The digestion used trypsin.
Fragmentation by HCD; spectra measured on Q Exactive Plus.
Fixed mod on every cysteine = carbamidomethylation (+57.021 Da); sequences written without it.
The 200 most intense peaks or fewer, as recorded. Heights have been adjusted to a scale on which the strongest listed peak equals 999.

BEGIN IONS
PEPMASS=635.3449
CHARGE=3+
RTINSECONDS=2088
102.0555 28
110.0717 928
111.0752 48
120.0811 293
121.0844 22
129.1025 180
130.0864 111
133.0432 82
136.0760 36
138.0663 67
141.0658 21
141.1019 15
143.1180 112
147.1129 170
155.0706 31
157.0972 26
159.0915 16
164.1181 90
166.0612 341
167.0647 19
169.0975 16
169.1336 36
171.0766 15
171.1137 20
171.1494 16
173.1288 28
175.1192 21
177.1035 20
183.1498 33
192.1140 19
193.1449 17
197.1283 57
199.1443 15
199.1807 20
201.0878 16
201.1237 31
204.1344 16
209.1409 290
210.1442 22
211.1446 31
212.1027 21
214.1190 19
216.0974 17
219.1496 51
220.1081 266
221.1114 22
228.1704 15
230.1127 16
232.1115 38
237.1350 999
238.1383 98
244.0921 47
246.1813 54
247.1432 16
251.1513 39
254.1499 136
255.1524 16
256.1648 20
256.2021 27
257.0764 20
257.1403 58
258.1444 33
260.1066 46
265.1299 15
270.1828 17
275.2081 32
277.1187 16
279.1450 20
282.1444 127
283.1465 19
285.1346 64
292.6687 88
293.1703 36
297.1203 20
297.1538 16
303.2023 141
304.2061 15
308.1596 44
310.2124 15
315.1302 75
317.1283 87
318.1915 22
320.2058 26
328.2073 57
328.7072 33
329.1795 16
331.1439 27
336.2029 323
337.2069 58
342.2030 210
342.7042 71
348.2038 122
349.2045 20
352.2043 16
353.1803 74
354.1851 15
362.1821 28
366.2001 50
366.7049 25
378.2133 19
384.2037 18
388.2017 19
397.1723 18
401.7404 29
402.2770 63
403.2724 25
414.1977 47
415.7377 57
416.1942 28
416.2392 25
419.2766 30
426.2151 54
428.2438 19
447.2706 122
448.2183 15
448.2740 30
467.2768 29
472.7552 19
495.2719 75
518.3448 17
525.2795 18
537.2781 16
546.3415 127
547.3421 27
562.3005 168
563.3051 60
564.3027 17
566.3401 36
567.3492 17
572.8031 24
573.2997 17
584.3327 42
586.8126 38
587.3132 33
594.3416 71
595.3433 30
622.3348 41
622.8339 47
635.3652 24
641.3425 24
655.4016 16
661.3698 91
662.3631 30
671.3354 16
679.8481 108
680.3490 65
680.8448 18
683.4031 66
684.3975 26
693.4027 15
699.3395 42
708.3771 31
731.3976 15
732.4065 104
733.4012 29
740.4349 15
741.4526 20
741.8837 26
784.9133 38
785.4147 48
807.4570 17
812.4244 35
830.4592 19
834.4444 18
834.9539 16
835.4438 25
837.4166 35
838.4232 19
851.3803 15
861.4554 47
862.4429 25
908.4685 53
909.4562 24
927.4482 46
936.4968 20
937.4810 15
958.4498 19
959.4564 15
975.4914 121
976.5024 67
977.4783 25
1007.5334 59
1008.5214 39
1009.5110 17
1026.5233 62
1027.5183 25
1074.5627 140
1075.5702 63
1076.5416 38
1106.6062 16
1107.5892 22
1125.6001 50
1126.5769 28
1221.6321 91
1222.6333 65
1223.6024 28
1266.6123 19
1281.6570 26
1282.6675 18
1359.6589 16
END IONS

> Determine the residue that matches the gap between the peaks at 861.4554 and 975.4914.
Subtraction gives 114.0360, which matches the residue mass of asparagine (N) (114.0429).

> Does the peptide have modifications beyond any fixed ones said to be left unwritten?
No.

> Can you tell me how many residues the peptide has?
17 amino acid residues.

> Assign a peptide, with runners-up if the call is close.
VHVPLHFVNEAVCVGVK
Chance of being right: 99%

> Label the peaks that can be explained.
237.14: b2 | 110.07: H immonium | 336.20: b3 | 120.08: F immonium | 209.14: a2 | 342.20: b6 2+ | 129.10: y1-H2O | 147.11: y1 | 562.30: y5 | 303.20: y3 | 1074.56: y10 | 546.34: b5 | 348.20: int(PLH) | 447.27: int(HVPL) | 975.49: y9 | 143.12: int(AV-CO) | 130.09: y1-NH3 | 679.85: y12 2+ | 732.41: y7 | 238.14: b2 13C | 1221.63: y11 | 661.37: y6 | 317.13: int(CVG) | 133.04: C(cam) immonium | 495.27: int(PLHF) | 315.13: int(NEA) | 594.34: int(PLHFV) | 342.70: b6 2+ 13C | 976.50: y9 13C | 683.40: b6 | 680.35: y12 2+ 13C | 1222.63: y11 13C | 285.13: int(HF) | 1075.57: y10 13C | 563.31: y5 13C | 257.14: int(HF-CO) | 337.21: b3 13C | 415.74: b7 2+ | 197.13: int(VP) | 246.18: y2 | 219.15: int(FV-CO) | 785.41: y14 2+ 13C | 111.08: H immonium 13C | 244.09: int(NE) | 861.46: y8 | 622.83: b11 2+ 13C | 414.20: int(VNEA) | 260.11: int(VC) | 622.33: b11 2+ | 251.15: int(LH) | 784.91: y14 2+ | 232.11: int(VC-CO) | 586.81: b10 2+ | 169.13: int(VP-CO) | 587.31: b10 2+ 13C | 183.15: int(PL-CO) | 211.14: int(PL) | 448.27: int(HVPL) 13C | 595.34: int(PLHFV) 13C | 102.06: E immonium | 416.19: int(VCVG) | 547.34: b5 13C | 331.14: int(AVC) | 157.10: int(VG) | 416.24: b7 2+ 13C | 318.19: b3-H2O | 121.08: F immonium 13C | 210.14: a2 13C | 171.11: int(AV) | 349.20: int(PLH) 13C | 256.16: int(VGV) | 297.12: int(NEA-H2O) | 830.46: b7 | 214.12: int(VN) | 834.44: y15 2+ | 680.84: y12 2+ 13C2 | 384.20: int(HFV) | 216.10: int(NE-CO) | 518.34: a5 | 671.34: y12-NH3 2+ | 655.40: a6 | 201.09: int(EA) | 247.14: int(FV) | 304.21: y3 13C | 228.17: y2-H2O | 310.21: int(VPL)

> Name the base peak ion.
The peak at m/z 237.1350 is assigned to b2, which represents the first 2 residues (VH), charge 1+.

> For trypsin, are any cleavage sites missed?
No.

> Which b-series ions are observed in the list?
b2, b3, b5, b6, b7, b10 and b11.

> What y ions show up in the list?
y1, y2, y3, y5, y6, y7, y8, y9, y10, y11, y12, y14 and y15.